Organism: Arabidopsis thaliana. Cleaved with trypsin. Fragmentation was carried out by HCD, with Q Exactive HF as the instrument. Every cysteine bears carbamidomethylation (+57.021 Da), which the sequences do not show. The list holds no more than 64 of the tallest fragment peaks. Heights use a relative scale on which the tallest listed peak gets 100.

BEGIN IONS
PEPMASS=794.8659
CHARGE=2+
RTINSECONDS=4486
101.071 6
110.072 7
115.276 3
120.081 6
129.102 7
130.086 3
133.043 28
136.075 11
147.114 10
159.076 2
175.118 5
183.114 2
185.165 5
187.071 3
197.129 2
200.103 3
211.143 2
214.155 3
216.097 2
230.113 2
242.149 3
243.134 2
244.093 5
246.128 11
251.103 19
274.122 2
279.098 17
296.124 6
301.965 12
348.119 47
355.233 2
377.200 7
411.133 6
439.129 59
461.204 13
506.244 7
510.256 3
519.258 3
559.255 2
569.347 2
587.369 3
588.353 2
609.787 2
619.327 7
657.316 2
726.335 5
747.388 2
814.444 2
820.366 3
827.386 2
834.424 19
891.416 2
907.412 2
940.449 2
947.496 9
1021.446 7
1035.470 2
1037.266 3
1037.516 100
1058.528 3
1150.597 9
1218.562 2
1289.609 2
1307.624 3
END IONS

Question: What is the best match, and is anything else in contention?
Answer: DYCIPLTSEEYAK, probability 99%

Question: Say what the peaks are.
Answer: 129.102 y1-H2O, 130.086 y1-NH3, 133.043 immonium C(cam), 136.075 immonium Y, 147.114 y1, 211.143 int IP, 246.128 int CI-CO, 251.103 a2, 274.122 int CI, 279.098 b2, 411.133 a3, 439.129 b3, 510.256 y4, 519.258 y9^2, 726.335 y6, 827.386 y7, 940.449 y8, 1037.516 y9, 1150.597 y10

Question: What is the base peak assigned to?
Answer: m/z 1037.516 = y9; the last 9 residues (PLTSEEYAK), charge 1+.